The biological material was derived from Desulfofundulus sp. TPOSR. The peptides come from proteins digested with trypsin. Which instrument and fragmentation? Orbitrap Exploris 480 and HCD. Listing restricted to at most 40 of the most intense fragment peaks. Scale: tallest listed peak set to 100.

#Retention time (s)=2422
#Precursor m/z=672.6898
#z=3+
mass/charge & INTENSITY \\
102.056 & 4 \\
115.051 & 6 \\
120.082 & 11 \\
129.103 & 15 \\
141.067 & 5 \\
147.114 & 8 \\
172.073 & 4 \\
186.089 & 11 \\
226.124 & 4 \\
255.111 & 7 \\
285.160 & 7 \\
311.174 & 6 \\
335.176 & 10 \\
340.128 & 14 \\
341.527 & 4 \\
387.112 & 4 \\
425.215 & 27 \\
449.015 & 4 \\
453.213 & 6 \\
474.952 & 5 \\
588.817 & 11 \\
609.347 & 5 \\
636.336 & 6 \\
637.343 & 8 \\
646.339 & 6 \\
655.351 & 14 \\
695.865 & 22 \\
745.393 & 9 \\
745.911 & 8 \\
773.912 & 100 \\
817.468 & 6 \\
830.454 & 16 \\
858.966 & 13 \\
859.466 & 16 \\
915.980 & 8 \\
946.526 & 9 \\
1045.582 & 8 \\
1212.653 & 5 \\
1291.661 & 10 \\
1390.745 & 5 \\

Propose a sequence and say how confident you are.
GGANGIGVVDMVENRLVGMK [99%]

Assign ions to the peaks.
y1+ 147.114
y3+ 335.176
y7+ 817.468
y8+ 946.526
y9+ 1045.582
y10++ 588.817
y11+ 1291.661
y11++ 646.339
y12+ 1390.745
y12++ 695.865
y13++ 745.393
y14++ 773.912
y15++ 830.454
y16++ 858.966
y17++ 915.980
b2+ 115.051
b3+ 186.089
y1-H2O+ 129.103
b5-NH3+ 340.128
b6-NH3+ 453.213
internal NG 172.073
internal NGI 285.160
imm E 102.056
y16++ isotope 859.466

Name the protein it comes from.
Argininosuccinate synthase (argG, A0A1M6J1U4, Desulfofundulus thermosubterraneus), residues 247 to 266.

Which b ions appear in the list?
b2 and b3.

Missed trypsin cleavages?
Count: 1. Location: after R15.

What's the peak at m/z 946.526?
The annotation at m/z 946.526 is y8+, which stands for the last 8 residues (ENRLVGMK), charge 1+.